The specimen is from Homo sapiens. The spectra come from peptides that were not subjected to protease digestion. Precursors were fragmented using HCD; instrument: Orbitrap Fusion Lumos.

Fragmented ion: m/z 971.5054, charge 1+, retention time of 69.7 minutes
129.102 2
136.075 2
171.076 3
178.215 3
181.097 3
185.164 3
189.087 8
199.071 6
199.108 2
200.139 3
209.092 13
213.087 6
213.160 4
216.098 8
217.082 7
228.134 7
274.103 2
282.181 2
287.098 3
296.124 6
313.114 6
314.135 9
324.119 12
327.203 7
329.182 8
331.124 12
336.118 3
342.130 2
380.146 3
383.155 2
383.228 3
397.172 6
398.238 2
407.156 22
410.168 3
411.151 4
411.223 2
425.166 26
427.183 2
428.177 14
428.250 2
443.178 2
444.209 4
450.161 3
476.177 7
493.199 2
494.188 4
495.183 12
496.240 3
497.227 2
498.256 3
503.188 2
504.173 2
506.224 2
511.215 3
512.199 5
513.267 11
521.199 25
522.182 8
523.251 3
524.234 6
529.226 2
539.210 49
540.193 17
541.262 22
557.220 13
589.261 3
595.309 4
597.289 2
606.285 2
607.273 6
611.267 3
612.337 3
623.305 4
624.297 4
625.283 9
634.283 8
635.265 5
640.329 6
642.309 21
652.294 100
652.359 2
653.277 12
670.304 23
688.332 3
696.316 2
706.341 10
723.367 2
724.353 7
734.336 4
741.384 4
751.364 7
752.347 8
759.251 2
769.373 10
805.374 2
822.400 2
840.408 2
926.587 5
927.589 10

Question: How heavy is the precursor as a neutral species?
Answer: 970.498 Da [(m/z − 1.00728) × 1].

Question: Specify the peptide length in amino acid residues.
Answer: Its length is 9 residues.

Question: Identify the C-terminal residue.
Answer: L/I = leucine or isoleucine.

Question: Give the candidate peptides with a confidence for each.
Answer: EPDTNLVAL
Confidence: 99%

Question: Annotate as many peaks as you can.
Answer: 652.29 is b(6)-H2O; 539.21 is b(5)-H2O; 425.17 is b(4)-H2O; 670.30 is b(6); 541.26 is internal-PDTNL; 642.31 is a(6); 540.19 is b(5)-NH3; 428.18 is internal-PDTN; 557.22 is b(5); 653.28 is b(6)-NH3; 331.12 is internal-DTN; 769.37 is b(7); 314.14 is a(3); 752.35 is b(7)-NH3; 329.18 is internal-TNL; 327.20 is internal-NLV; 751.36 is b(7)-H2O; 640.33 is internal-PDTNLV; 313.11 is internal-DTN-H2O; 444.21 is internal-DTNL; 199.11 is a(2); 428.25 is internal-TNLV; 840.41 is b(8); 443.18 is b(4); 529.23 is a(5); 342.13 is b(3); 822.40 is b(8)-H2O; 398.24 is internal-NLVA

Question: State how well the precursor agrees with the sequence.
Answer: From the calculated m/z, 971.5044, an error of +1.0 ppm follows.

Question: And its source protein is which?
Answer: Activator of 90 kDa heat shock protein ATPase homolog 1 (AHSA1, O95433), residues 127 to 135.

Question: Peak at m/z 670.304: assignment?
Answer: The peak at m/z 670.304 is b(6): the first 6 residues (EPDTNL), charge 1+.